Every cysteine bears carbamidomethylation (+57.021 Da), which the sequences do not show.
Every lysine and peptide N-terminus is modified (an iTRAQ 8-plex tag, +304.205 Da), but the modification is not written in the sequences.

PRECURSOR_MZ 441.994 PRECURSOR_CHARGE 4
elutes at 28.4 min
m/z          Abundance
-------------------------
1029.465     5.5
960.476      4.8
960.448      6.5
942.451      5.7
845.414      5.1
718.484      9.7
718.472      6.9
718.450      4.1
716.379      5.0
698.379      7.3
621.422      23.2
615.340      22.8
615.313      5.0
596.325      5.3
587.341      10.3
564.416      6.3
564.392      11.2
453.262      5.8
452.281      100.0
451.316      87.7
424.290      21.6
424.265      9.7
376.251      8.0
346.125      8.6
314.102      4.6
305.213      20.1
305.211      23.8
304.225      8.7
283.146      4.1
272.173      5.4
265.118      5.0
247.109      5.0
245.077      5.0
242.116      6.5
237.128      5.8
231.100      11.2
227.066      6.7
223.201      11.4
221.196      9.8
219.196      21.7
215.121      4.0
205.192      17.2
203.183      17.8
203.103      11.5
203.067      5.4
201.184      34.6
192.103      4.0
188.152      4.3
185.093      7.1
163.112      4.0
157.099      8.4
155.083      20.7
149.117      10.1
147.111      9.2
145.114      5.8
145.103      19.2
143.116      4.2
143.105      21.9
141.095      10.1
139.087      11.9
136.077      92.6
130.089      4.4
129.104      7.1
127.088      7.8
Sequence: FYTEDSPGLK
Probability: 0.99
Modifications: only the fixed ones; Monoisotopic mass: 1763.9555 Da; Intensity explained: 53%; Backbone bonds with an ion: 9 of 9; Organism: Felis catus
Peak assignments: 452.28 (b1); 136.08 (immonium Y); 451.32 (y1); 305.21 (intact tag); 621.42 (y3); 615.34 (b2); 424.29 (a1); 564.39 (y2); 587.34 (a2); 346.13 (int TED); 698.38 (b3-H2O); 718.47 (y4); 227.07 (int ED-H2O); 960.45 (b5); 942.45 (b5-H2O); 1029.47 (b6-H2O); 203.07 (int DS); 845.41 (b4); 265.12 (int YT); 716.38 (b3); 245.08 (int ED)

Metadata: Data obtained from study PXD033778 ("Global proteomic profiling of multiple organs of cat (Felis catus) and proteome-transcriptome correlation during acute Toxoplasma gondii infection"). The sample was taken from Felis catus. Recorded for this sample: time: 7 days post-infection. The protein sample was treated with trypsin for digestion. Mass spectrometer used: TripleTOF 5600.